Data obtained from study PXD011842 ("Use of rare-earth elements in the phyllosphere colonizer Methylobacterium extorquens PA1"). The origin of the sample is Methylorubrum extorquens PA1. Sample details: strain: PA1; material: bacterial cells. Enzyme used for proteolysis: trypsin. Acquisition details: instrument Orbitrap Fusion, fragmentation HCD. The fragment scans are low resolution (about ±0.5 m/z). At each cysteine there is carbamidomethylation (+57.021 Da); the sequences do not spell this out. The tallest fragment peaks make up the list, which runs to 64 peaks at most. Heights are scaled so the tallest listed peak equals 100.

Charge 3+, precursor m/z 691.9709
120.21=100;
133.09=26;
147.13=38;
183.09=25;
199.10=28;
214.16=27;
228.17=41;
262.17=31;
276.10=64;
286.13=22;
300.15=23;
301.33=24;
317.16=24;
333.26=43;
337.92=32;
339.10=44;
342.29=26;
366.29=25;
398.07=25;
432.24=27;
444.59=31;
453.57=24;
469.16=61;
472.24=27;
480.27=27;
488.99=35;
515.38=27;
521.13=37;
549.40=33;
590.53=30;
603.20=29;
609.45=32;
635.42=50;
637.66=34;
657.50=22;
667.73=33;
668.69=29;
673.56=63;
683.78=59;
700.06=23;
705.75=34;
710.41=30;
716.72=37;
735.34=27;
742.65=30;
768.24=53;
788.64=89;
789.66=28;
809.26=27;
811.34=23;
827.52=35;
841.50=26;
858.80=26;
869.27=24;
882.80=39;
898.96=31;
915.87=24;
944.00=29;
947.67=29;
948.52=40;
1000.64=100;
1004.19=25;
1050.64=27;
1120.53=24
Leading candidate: FQGFGVSACATCDGFFFR
P(correct): 90%
Alternatives: none
PTMs: only the fixed ones; Formula: C94H128N24O26S2; Calculated monoisotopic mass: 2072.8873 Da; Source protein: Thioredoxin reductase (trxB, A0A1S1P1D4); Residues: 128-145; Species: Methylorubrum extorquens; Precursor neutral mass: 2072.891 Da
Peak identities:
| m/z | ion |
|---|---|
| 120.21 | Imm-F |
| 276.10 | b2 |
| 333.26 | b3 |
| 469.16 | y3 |
| 480.27 | b4 |
| 673.56 | y5 |
| 788.64 | y6 |
| 789.66 | y6 13C |
| 948.52 | y7 |
| 1120.53 | y9 |